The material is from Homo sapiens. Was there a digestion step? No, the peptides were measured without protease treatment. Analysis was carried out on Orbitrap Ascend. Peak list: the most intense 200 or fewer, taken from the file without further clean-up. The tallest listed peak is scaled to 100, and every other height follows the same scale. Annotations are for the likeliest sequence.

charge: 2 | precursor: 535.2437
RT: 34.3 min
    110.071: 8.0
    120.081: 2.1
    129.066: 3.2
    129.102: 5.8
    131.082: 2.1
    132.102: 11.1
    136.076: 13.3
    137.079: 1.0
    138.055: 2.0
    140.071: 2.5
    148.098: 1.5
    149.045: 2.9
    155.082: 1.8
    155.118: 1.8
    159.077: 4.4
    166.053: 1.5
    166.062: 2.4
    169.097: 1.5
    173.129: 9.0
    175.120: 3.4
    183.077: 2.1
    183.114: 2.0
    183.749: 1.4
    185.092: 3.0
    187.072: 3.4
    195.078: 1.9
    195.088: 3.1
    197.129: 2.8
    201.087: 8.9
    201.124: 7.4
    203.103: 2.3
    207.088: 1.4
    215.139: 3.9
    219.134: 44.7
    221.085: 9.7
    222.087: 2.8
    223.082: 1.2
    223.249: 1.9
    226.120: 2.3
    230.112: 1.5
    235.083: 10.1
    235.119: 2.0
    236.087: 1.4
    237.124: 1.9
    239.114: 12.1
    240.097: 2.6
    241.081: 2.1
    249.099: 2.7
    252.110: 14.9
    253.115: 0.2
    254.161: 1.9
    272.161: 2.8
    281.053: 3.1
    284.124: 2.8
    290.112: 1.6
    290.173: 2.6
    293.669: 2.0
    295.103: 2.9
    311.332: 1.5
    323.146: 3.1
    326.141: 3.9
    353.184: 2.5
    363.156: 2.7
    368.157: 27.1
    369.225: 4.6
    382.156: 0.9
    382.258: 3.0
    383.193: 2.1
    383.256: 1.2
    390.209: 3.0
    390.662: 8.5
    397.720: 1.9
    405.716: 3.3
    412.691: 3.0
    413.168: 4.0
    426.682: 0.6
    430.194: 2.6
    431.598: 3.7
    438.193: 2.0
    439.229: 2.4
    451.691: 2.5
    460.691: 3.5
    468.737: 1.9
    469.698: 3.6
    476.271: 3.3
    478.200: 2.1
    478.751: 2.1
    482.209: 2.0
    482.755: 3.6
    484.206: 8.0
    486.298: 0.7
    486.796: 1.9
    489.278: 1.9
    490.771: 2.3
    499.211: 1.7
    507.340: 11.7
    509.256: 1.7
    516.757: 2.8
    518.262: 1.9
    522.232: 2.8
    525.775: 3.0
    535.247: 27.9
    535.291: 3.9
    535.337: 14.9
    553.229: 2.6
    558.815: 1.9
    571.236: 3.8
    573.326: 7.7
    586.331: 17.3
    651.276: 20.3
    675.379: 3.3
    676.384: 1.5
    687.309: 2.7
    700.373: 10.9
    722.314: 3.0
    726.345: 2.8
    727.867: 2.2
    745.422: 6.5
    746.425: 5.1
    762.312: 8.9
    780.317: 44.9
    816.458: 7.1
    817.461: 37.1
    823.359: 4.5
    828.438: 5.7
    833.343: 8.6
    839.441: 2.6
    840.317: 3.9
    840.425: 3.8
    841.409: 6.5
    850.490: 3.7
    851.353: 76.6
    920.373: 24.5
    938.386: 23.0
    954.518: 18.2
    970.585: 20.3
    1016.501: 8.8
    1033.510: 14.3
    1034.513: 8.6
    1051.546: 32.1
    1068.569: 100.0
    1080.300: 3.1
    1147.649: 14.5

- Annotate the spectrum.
  - 132.102: y_1 +L
- 219.134: y_2 +S
- 290.173: y_3 +A
- 239.114: b_2 +TH
- 368.157: b_3 +E
- 522.232: b_5 +PG
- 651.276: b_6 +E
- 326.141: b_6++
- 780.317: b_7 +E
- 390.662: b_7++
- 851.353: b_8 +A
- 938.386: b_9 +S
- 469.698: b_9++
- 201.124: y_2-H2O
- 272.161: y_3-H2O
- 762.312: b_7-H2O
- 833.343: b_8-H2O
- 920.373: b_9-H2O
- 460.691: b_9-H2O++
- 823.359: a_8
- 535.247: precursor++
- 284.124: internal-EPG
- 413.168: internal-EPGE
- 484.206: internal-PGEEA
- 571.236: internal-PGEEAS
- 110.071: imm H

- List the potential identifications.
  THEPGEEASL - 99%

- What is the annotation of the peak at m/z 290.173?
  That peak, m/z 290.173, is y_3: the last 3 residues (ASL), charge 1+.

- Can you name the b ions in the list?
  b2, b3, b5, b6, b7, b8 and b9.

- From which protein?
  Protein ecdysoneless homolog (ECD, O95905), residues 526 to 535.